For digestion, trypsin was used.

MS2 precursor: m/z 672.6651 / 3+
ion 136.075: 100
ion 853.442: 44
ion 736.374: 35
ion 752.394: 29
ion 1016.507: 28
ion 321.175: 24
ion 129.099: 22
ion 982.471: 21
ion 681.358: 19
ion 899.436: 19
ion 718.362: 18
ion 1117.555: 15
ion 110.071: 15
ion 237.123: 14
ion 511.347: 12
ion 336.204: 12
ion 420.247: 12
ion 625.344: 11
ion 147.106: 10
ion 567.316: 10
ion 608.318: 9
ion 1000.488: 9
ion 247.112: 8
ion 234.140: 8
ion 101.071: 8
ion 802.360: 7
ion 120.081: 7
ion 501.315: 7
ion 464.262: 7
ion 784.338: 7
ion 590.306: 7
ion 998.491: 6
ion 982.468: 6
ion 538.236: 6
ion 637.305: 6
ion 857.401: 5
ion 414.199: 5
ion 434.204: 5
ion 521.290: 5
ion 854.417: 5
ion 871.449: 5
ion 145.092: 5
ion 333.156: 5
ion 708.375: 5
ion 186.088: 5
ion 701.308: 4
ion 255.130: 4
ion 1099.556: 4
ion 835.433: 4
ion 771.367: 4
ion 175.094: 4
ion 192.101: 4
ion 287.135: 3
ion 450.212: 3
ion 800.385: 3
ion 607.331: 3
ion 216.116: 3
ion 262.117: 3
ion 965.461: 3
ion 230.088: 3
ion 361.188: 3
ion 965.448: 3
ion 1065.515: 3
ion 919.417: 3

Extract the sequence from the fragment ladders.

Precursor at m/z 672.6651 and 3+, hence neutral mass 2014.973 Da.

Series: y; read from: C-terminus; start: water plus a proton (19.018):
y 321.175: +302.157 = an unread stretch
y 420.247: +99.072 = V
y 567.316: +147.069 = F
y 681.358: +114.042 = N
y 752.394: +71.036 = A
y 853.442: +101.048 = T
y 1016.507: +163.065 = Y
y 1117.555: +101.048 = T
What is left from the last y ion to MH+: 898.43 = an unread stretch

From the N-terminus, the b series, with one proton (1.007) as its origin:
b 336.204: +335.197 = an unread stretch
b 464.262: +128.058 = Q
b 521.290: +57.028 = G
b 608.318: +87.028 = S
b 736.374: +128.056 = Q
b 899.436: +163.062 = Y
b 1000.488: +101.052 = T

Combined: [335.197]QGSQYTYTANFV[302.157]. These steps give only the mass of each gap.

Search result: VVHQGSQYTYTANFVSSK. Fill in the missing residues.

- VVH: calculated 335.196, observed 335.197
- SSK: calculated 302.159, observed 302.157
Whole peptide: calculated 2014.975 Da, measured 2014.973.

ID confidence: almost certain
Peak annotations: 136.08 = immonium Y; 853.44 = y8; 736.37 = b7; 752.39 = y7; 1016.51 = y9; 321.18 = y3; 982.47 = b9-18; 681.36 = y6; 899.44 = b8; 718.36 = b7-18; 1117.56 = y10; 110.07 = immonium H; 336.20 = b3; 420.25 = y4; 567.32 = y5; 608.32 = b6; 1000.49 = b9; 101.07 = immonium Q; 120.08 = immonium F; 464.26 = b4; 590.31 = b6-18; 998.49 = y9-18; 434.20 = internal TANF; 521.29 = b5; 871.45 = a8; 333.16 = internal ANF; 708.38 = a7; 186.09 = internal QG; 835.43 = y8-18; 287.14 = internal TAN; 262.12 = internal NF; 361.19 = internal NFV